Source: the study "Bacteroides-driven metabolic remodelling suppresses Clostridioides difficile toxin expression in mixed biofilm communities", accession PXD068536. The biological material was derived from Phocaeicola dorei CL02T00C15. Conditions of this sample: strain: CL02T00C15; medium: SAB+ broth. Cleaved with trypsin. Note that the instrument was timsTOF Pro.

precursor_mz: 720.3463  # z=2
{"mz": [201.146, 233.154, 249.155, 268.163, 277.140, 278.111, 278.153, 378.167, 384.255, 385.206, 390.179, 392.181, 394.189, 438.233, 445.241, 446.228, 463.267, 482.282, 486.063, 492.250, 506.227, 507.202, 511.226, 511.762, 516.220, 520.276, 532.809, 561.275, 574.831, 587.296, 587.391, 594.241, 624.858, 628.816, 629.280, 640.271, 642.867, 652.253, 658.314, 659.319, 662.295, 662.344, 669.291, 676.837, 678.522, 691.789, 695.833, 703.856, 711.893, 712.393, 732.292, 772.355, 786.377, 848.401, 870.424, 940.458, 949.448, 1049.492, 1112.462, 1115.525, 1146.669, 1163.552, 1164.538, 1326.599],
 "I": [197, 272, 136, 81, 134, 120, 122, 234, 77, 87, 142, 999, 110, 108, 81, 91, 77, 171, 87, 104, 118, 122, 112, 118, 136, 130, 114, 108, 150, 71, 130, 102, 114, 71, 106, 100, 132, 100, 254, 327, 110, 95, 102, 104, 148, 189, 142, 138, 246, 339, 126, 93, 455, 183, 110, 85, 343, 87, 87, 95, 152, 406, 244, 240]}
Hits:
- IYDVYQYNYAK, 99%
Formula: C69H94N14O20 | Calculated mass: 1438.6769 Da | Intensity explained: 31% | Backbone bonds with an ion: 6 of 10 | Order taken from the database: Y7-K11
Fragment assignments: a2 = 249.16, internal YDV = 378.17, b3 = 392.18, internal DVYQ = 506.23, y5 = 658.31, y6 = 786.38, y7 = 949.45, y9 = 1163.55, y10 = 1326.60